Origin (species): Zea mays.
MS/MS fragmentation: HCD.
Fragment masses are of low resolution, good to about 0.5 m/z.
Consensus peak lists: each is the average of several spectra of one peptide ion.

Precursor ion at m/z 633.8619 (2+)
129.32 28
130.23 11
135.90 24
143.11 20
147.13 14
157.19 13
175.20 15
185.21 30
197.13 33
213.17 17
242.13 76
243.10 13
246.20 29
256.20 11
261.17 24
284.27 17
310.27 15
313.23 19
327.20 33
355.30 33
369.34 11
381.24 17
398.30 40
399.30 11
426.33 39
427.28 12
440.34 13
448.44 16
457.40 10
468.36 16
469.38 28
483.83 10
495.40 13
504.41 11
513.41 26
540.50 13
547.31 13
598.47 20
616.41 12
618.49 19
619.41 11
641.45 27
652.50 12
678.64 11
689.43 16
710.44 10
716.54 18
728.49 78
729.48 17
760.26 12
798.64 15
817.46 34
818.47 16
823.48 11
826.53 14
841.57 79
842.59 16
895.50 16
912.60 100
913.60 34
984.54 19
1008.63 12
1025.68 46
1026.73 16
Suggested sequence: AAVLALSTAAHNK
Posterior probability: 99%
Explained intensity: 56%
Peak labels:
129.32 28 n/a
130.23 11 n/a
135.90 24 n/a
143.11 20 b2
147.13 14 y1
157.19 13 n/a
175.20 15 n/a
185.21 30 n/a
197.13 33 n/a
213.17 17 n/a
242.13 76 b3
243.10 13 n/a
246.20 29 n/a
256.20 11 n/a
261.17 24 y2
284.27 17 n/a
310.27 15 n/a
313.23 19 n/a
327.20 33 n/a
355.30 33 b4
369.34 11 n/a
381.24 17 y3-NH3
398.30 40 y3
399.30 11 y3 M+1
426.33 39 b5
427.28 12 b5 M+1
440.34 13 n/a
448.44 16 n/a
457.40 10 n/a
468.36 16 n/a
469.38 28 y4
483.83 10 n/a
495.40 13 n/a
504.41 11 n/a
513.41 26 y10++
540.50 13 y5
547.31 13 n/a
598.47 20 y12++ or a7
616.41 12 n/a
618.49 19 n/a
619.41 11 n/a
641.45 27 y6
652.50 12 n/a
678.64 11 n/a
689.43 16 n/a
710.44 10 y7-H2O
716.54 18 n/a
728.49 78 y7
729.48 17 y7 M+1
760.26 12 n/a
798.64 15 b9
817.46 34 n/a
818.47 16 n/a
823.48 11 n/a
826.53 14 n/a
841.57 79 y8
842.59 16 y8 M+1
895.50 16 n/a
912.60 100 y9
913.60 34 y9 M+1
984.54 19 n/a
1008.63 12 y10-NH3
1025.68 46 y10
1026.73 16 y10 M+1